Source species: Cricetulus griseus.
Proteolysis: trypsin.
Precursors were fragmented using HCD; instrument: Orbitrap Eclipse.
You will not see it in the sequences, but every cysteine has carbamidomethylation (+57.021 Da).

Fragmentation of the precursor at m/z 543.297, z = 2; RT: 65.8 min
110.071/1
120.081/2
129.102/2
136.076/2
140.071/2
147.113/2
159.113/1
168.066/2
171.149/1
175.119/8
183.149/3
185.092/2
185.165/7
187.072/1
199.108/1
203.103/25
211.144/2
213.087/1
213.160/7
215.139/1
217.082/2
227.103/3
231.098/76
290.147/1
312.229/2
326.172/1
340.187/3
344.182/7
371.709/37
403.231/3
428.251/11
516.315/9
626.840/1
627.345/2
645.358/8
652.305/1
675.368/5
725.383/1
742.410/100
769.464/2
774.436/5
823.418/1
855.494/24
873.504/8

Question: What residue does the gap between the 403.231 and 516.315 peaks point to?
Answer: The gap is 113.084, which matches leucine or isoleucine (L/I), residue mass 113.084.

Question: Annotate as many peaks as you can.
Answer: [(742.410, "y6+"), (231.098, "b2+"), (371.709, "y6++"), (203.103, "a2+"), (855.494, "y7+"), (428.251, "y7++"), (516.315, "y4+"), (175.119, "y1+"), (645.358, "y5+"), (344.182, "b3+"), (227.103, "internal-PE"), (403.231, "y3+"), (183.149, "internal-LP-CO"), (340.187, "internal-ELP"), (211.144, "internal-LP"), (627.345, "y5-H2O+"), (326.172, "b3-H2O+"), (290.147, "y2+"), (199.108, "internal-PE-CO"), (725.383, "y6-NH3+"), (213.087, "b2-H2O+")]

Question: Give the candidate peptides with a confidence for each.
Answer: TELPELLDR
Probability correct: 0.99
Another precursor seems to contribute: VIVVGDLSVGK (2+, m/z 543.33): y1+ 147.113, b2+ 213.160, b3+ 312.229, y7+ 675.368, y8+ 774.436, y9+ 873.504